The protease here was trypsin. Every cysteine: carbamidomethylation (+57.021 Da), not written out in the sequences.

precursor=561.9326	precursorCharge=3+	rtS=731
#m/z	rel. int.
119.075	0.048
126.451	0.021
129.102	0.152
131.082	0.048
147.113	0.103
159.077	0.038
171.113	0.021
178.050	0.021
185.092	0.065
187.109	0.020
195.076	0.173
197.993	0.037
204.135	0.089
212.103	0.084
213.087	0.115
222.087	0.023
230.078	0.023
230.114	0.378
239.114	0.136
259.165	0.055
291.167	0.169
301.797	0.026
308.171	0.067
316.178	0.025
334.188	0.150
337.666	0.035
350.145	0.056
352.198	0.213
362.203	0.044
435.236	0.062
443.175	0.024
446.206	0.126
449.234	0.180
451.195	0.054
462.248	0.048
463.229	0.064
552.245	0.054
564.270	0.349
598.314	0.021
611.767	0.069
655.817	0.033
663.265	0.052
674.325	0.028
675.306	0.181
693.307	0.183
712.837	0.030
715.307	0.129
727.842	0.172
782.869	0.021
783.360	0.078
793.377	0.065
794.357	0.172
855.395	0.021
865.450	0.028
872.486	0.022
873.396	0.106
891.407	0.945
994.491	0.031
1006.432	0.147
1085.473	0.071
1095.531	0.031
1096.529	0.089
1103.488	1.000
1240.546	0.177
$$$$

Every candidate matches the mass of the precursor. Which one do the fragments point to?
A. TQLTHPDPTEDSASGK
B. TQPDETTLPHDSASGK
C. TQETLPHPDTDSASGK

Option A: TQLTHPDPTEDSASGK.

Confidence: 99%
Peak annotations: 147.113: y1; 204.135: y2; 291.167: y3; 362.203: y4; 449.234: y5; 693.307: y7; 794.357: y8; 891.407: y9; 446.206: y9 2+; 1006.432: y10; 1103.488: y11; 552.245: y11 2+; 1240.546: y12; 727.842: y14 2+; 230.114: b2; 793.377: b7; 129.102: y1-H2O; 187.109: y2-NH3; 1085.473: y11-H2O; 611.767: y12-H2O 2+; 782.869: y15-H2O 2+; 783.360: y15-NH3 2+; 212.103: b2-H2O; 213.087: b2-NH3; 131.082: internal SA-CO; 159.077: internal SA; 239.114: internal TH; 334.188: internal LTH-H2O; 350.145: internal HPD; 352.198: internal LTH; 443.175: internal DPTE; 451.195: internal THPD